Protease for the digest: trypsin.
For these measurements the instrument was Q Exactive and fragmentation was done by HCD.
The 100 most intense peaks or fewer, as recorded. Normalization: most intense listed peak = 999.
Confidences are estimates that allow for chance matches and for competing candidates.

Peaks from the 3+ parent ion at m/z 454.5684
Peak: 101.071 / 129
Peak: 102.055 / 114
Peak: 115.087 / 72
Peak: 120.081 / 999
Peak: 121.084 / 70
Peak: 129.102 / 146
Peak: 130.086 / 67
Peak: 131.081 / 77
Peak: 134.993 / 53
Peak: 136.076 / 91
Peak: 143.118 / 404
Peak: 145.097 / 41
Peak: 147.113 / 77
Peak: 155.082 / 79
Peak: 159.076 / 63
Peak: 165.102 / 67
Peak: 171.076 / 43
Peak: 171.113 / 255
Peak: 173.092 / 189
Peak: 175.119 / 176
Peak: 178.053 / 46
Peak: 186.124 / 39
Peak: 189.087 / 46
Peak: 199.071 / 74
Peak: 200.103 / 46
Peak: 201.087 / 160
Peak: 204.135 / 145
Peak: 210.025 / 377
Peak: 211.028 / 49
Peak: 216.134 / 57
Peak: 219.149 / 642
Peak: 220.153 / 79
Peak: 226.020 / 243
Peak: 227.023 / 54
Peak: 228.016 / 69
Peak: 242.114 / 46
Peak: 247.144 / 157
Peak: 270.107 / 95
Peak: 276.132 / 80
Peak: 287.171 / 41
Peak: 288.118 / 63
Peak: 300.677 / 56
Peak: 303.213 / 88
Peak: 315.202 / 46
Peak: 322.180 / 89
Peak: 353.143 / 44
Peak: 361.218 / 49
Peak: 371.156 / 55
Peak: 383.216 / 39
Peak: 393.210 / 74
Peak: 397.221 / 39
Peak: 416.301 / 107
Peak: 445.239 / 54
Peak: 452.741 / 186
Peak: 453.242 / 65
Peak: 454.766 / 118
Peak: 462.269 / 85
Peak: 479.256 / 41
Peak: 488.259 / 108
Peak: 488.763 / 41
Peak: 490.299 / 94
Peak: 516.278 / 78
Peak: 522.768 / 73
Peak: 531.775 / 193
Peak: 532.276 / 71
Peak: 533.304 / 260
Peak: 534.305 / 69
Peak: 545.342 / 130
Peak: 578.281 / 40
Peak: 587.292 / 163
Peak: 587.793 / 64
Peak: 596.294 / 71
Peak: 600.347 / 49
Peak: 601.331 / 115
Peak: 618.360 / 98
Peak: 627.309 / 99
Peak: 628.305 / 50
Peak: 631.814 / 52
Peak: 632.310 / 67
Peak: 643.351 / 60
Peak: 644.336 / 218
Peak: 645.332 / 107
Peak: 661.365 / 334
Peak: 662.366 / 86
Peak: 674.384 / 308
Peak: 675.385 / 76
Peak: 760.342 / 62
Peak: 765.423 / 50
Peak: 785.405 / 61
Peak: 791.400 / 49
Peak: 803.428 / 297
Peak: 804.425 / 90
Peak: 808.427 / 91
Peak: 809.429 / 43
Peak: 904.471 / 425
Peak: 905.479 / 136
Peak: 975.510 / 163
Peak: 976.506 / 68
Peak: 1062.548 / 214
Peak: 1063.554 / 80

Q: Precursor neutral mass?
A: 1360.683 Da = 3 × (m/z − 1.00728).

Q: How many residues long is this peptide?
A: 12 residues in total.

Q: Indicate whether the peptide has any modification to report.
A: Modifications to report: none.

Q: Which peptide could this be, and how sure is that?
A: VAESATEEEIKR
Estimated probability: 0.99

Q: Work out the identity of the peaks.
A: E immonium 102.055, a2 143.118, b2 171.113, y1 175.119, internal AES-H2O 270.107, internal AES 288.118, y2 303.213, y6-H2O²⁺ 393.210, y3 416.301, y7²⁺ 452.741, y7²⁺+i 453.242, y8-H2O²⁺ 479.256, y8²⁺ 488.259, y8²⁺+i 488.763, y9-H2O²⁺ 522.768, y9²⁺ 531.775, y9²⁺+i 532.276, y4 545.342, y10-H2O²⁺ 587.292, y10-H2O²⁺+i 587.793, y10²⁺ 596.294, y11²⁺ 631.814, y11²⁺+i 632.310, y5 674.384, y5+i 675.385, y6 803.428, y6+i 804.425, y7 904.471, y7+i 905.479, y8 975.510, y8+i 976.506, y9 1062.548, y9+i 1063.554

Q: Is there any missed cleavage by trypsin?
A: 1 (after K11).

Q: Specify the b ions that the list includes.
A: b2.

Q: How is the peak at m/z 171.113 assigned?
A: The m/z 171.113 peak is b2, meaning the first 2 residues (VA), charge 1+.

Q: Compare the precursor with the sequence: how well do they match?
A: That is an error of 0.0 ppm, since the calculated m/z is 454.5684.